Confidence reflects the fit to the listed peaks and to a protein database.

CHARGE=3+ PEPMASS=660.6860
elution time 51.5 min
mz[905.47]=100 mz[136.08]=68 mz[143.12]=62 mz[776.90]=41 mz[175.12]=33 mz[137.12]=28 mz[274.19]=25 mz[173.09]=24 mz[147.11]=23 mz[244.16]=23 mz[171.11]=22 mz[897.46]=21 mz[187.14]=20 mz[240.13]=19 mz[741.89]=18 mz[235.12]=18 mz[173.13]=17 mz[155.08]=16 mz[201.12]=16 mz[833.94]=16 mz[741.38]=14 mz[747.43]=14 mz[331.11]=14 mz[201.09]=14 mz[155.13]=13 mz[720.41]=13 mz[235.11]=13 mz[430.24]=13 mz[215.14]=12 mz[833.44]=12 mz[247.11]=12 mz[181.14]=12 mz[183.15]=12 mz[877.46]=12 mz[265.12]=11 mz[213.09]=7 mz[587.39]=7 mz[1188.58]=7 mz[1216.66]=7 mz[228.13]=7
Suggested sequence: AVGSIAYLFFTNRHEVR
Match confidence: very likely
Also possible: n/a
Modifications: none
Error: -0.8 ppm
Explained intensity: 56%
Cleavages seen: 7 of 16
Protein's organism: Homo sapiens
Measured neutral mass: 1979.036 Da
Order not shown by the fragments: A1-V2, Y7-E15
Fragment assignments:
  175.12 y1 +R
  274.19 y2 +V
  741.38 y11++
  776.90 y12++ +A
  833.44 y13++ +I
  905.47 y15++ +GS
  171.11 b2 +AV
  228.13 b3 +G
  1188.58 y9-NH3
  143.12 a2
  173.13 SI-CO internal
  201.12 SI internal
  235.11 AY internal
  136.08 immonium Y
  741.89 y11++ 13C
  833.94 y13++ 13C

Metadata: The biological material was derived from Homo sapiens. Experimental condition: strain: MDA-MB-231; material: conditioned medium (secretome); method: SILAC, Q Exactive. Proteolysis was carried out with trypsin. Fragmentation type: HCD.